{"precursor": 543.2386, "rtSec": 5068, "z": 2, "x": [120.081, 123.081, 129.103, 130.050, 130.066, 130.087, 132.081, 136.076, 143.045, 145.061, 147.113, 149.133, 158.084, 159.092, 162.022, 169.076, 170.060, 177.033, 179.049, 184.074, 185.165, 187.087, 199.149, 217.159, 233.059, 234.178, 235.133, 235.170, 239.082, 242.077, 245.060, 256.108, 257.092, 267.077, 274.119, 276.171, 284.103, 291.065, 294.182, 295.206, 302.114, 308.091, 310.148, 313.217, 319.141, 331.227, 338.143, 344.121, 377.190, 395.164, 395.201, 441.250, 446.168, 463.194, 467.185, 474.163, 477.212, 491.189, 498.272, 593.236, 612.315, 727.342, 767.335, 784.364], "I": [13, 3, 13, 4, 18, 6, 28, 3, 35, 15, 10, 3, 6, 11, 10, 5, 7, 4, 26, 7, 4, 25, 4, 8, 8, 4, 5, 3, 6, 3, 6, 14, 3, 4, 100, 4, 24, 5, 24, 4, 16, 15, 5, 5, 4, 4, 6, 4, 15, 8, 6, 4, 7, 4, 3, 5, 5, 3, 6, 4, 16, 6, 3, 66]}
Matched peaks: 147.113 = y1; 294.182 = y2; 441.250 = y3; 498.272 = y4; 612.315 = y5; 727.342 = y6; 784.364 = y7; 302.114 = b2; 474.163 = b4; 129.103 = y1-H2O; 130.087 = y1-NH3; 276.171 = y2-H2O; 767.335 = y7-NH3; 477.212 = y8-NH3++; 284.103 = b2-H2O; 274.119 = a2; 446.168 = a4; 319.141 = internal NGF; 344.121 = internal GDNG; 120.081 = immonium F; 159.092 = immonium W
Ranked matches: {"DWGDNGFFK": 0.99}
Modifications: none | Precursor mass error: +1.1 ppm | Explained intensity: 49% | Bonds covered: 7 of 8 | Order not shown by the fragments: D1-W2

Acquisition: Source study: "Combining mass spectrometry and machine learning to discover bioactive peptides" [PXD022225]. In terms of species, the sample is from Mus musculus. These peptides were analyzed without prior protease digestion. Fragmentation: HCD.